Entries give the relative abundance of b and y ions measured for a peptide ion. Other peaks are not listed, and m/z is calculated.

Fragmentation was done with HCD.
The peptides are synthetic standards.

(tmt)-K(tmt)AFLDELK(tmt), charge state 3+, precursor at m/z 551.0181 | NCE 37
294.2177 / 140 b1 2+, 329.7362 / 240 b2 2+, 376.2757 / 340 y1, 403.2704 / 490 b3 2+,
459.8125 / 210 b4 2+, 489.3598 / 280 y2, 517.3259 / 999 b5 2+, 581.8472 / 440 b6 2+,
587.4281 / 70 b1, 618.4024 / 440 y3, 638.3893 / 140 b7 2+, 658.4652 / 40 b2,
733.4293 / 340 y4, 805.5336 / 70 b3, 846.5134 / 210 y5, 918.6177 / 30 b4,
993.5818 / 100 y6, 1033.6447 / 110 b5, 1064.6189 / 110 y7, 1162.6873 / 80 b6,
1275.7712 / 40 b7

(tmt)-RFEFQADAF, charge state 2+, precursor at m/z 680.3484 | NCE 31
166.0863 / 70 y1, 237.1234 / 40 y2, 386.2713 / 10 b1, 405.2290 / 20 b4 2+,
469.2583 / 110 b5 2+, 504.7769 / 60 b6 2+, 562.2903 / 999 b7 2+, 597.8089 / 190 b8 2+,
662.3823 / 40 b3, 809.4507 / 20 b4, 937.5093 / 60 b5, 1008.5464 / 30 b6,
1123.5734 / 100 b7, 1194.6105 / 30 b8

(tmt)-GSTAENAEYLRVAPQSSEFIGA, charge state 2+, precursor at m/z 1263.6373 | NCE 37
260.1605 / 70 y3, 287.1917 / 300 b1, 374.2237 / 300 b2, 475.2714 / 330 b3,
546.3085 / 310 b4, 675.3511 / 450 b5, 711.3647 / 370 b11 2+, 760.8990 / 100 b12 2+,
789.3940 / 440 b6, 796.4175 / 220 b13 2+, 860.4312 / 330 b7, 908.9732 / 240 b15 2+,
935.4469 / 120 y9, 952.4892 / 100 b16 2+, 989.4737 / 569 b8, 996.0052 / 110 b17 2+,
1060.5265 / 999 b18 2+, 1120.5452 / 450 y21 2+, 1134.0607 / 869 b19 2+, 1152.5371 / 220 b9,
1190.6028 / 340 b20 2+, 1265.6211 / 70 b10, 1537.8009 / 110 y14

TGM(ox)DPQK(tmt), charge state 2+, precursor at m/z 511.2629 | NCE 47
159.0764 / 260 b2, 306.1118 / 150 b3, 376.2757 / 999 y1, 421.1388 / 30 b4,
504.3343 / 539 y2, 601.3871 / 999 y3, 716.4140 / 70 y4